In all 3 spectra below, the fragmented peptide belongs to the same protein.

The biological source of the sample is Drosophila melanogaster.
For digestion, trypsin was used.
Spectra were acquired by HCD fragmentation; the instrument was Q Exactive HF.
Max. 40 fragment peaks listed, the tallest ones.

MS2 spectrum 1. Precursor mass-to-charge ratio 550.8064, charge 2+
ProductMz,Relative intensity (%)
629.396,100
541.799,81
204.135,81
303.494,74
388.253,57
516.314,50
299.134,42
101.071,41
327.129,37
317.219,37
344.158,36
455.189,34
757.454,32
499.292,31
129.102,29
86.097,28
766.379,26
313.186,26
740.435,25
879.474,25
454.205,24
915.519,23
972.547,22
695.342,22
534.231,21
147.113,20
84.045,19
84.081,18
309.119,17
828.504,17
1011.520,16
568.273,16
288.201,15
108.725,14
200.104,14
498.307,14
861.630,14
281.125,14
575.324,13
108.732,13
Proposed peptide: QGSAQIQALGK
Est. probability: 0.99
Fragment ions: y6 at 629.396, p-H2O++ at 541.799, y2 at 204.135, y4 at 388.253, y5 at 516.314, a1 at 101.071, b4-NH3 at 327.129, y3 at 317.219, b4 at 344.158, b5-NH3 at 455.189, y7 at 757.454, y5-NH3 at 499.292, y1-H2O at 129.102, Imm-L/I at 86.097, b8-H2O at 766.379, internal AQI at 313.186, y7-NH3 at 740.435, b9-H2O at 879.474, b5-H2O at 454.205, y9 at 915.519, y10 at 972.547, b7-H2O at 695.342, y1 at 147.113, Imm-Q-NH3 at 84.045, Imm-K-NH3 at 84.081, y8 at 828.504, b6-NH3 at 568.273, internal AQ at 200.104

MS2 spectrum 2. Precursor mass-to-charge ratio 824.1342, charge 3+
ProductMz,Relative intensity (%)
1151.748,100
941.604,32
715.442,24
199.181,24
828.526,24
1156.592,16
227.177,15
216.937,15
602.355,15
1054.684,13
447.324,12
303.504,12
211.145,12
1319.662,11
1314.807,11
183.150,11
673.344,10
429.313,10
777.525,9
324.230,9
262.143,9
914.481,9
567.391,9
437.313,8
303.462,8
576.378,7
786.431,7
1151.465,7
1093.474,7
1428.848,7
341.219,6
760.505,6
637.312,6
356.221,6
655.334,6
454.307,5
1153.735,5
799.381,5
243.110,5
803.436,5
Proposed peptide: LLESTELQQNYPILLLNLIDK
Est. probability: 0.99
Fragment ions: y10 at 1151.748, y8 at 941.604, y6 at 715.442, a2 at 199.181, y7 at 828.526, b10 at 1156.592, b2 at 227.177, y5 at 602.355, y9 at 1054.684, internal PI at 211.145, b11 at 1319.662, y11 at 1314.807, internal PI-CO at 183.150, b6 at 673.344, internal PIL at 324.230, y2 at 262.143, b8 at 914.481, internal PILL at 437.313, y10++ at 576.378, b7 at 786.431, y12 at 1428.848, internal LLN at 341.219, b3 at 356.221, b6-H2O at 655.334, internal LLLN at 454.307, internal QN at 243.110

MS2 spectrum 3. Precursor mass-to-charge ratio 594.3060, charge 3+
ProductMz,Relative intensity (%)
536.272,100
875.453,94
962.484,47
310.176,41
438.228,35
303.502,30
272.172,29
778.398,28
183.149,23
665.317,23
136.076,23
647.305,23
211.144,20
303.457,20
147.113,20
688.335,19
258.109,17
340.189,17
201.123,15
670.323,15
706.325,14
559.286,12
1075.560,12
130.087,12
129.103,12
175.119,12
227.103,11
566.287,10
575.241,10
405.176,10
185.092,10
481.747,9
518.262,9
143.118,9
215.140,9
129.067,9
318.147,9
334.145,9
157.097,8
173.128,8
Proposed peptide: AGEFSTLLSPLEPEYK
Est. probability: 0.99
Fragment ions: y4 at 536.272, y7 at 875.453, y8 at 962.484, y2 at 310.176, y7++ at 438.228, y6 at 778.398, internal PL-CO at 183.149, y5 at 665.317, Imm-Y at 136.076, y5-H2O at 647.305, internal PL at 211.144, y1 at 147.113, b7-H2O at 688.335, b3 at 258.109, internal PLE at 340.189, internal LS at 201.123, y9 at 1075.560, y1-NH3 at 130.087, y1-H2O at 129.103, internal EP at 227.103, internal PLEPE at 566.287, b6-H2O at 575.241, b4 at 405.176, internal SP at 185.092, y8++ at 481.747, y4-H2O at 518.262, internal TL at 215.140, b2 at 129.067, internal SP-CO at 157.097, internal LS-CO at 173.128

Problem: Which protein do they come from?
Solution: Exportin-2 (Cse1, Q9XZU1).

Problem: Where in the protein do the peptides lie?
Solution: LLESTELQQNYPILLLNLIDK (32-52), QGSAQIQALGK (719-729), AGEFSTLLSPLEPEYK (945-960).

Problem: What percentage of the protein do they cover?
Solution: 48/975 residues (5%).